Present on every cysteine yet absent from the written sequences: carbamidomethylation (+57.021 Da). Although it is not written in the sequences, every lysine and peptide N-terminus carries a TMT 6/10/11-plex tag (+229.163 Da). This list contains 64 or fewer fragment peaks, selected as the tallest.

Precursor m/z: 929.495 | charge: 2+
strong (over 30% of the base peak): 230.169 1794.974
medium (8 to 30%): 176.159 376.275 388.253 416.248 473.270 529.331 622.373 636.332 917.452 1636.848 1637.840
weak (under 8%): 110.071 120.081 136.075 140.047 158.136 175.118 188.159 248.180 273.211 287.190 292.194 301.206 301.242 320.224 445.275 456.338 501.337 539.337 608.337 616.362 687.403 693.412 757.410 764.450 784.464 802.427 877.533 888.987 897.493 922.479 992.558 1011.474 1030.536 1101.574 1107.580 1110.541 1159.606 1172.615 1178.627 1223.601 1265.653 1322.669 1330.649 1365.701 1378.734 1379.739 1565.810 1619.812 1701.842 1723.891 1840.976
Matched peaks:
376.275: y1 +K
539.337: y2 +Y
757.410: y4 +AM(ox)
416.248: b1 +W
529.331: b2 +I
616.362: b3 +S
687.403: b4 +A
802.427: b5 +D
917.452: b6 +D
1030.536: b7 +L
1101.574: b8 +A
1172.615: b9 +A
622.373: y3-CH4SO
693.412: y4-CH4SO
764.450: y5-CH4SO
877.533: y6-CH4SO
992.558: y7-CH4SO
1107.580: y8-CH4SO
1178.627: y9-CH4SO
1265.653: y10-CH4SO
1378.734: y11-CH4SO
388.253: a1
501.337: a2
897.493: precursor-CH4SO^2
136.075: immonium Y
230.169: tag ion
Suggested sequence: WISADDLAAM(ox)YK - confident, 99%
Modified residues: oxidation on M10
Molecular formula: C79[13C]8H134N16[15N]2O24S
Theoretical neutral mass: 1856.9748 Da
Explained intensity: 46%
Bonds covered: 11 of 11
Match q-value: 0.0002
Protein match: Enolase (NEMVEDRAFT_v1g229475, A7S5Z0)
Protein positions: 271-282
Organism: Nematostella vectensis
Observed mass: 1856.975 Da

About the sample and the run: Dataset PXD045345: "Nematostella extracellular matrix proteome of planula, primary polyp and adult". The sample was obtained from Nematostella vectensis. Sample conditions: material: decellularized mesoglea (extracellular matrix). Proteins were proteolysed with trypsin. Spectra were acquired on Q Exactive.